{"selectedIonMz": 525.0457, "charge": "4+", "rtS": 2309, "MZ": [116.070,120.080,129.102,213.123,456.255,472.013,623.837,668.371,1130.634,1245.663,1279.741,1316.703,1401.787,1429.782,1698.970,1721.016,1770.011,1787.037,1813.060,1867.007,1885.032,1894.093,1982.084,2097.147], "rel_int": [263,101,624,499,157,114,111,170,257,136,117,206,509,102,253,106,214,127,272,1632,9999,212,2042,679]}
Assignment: LRRYLENGKDALLRADPP, probability 90%
Calculated monoisotopic mass: 2096.1491 Da; Share of listed intensity explained: 91%; Backbone bonds with an ion: 8 of 17; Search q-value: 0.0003; Measured neutral mass: 2096.154 Da
Identified fragments: 116.070 y1+ | 213.123 y2+ | 668.371 y6+ | 1130.634 b9+ | 1245.663 b10+ | 1316.703 b11+ | 1429.782 b12+ | 1698.970 b14+ | 1770.011 b15+ | 1885.032 b16+ | 1982.084 b17+ | 1867.007 b16-H2O+ | 1401.787 a12+ | 2097.147 prec+ | 456.255 internal LRAD

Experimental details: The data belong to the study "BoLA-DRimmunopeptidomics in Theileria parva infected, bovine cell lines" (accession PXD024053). The sample is from Bos taurus. Take into account that no protease digestion was applied to these peptides.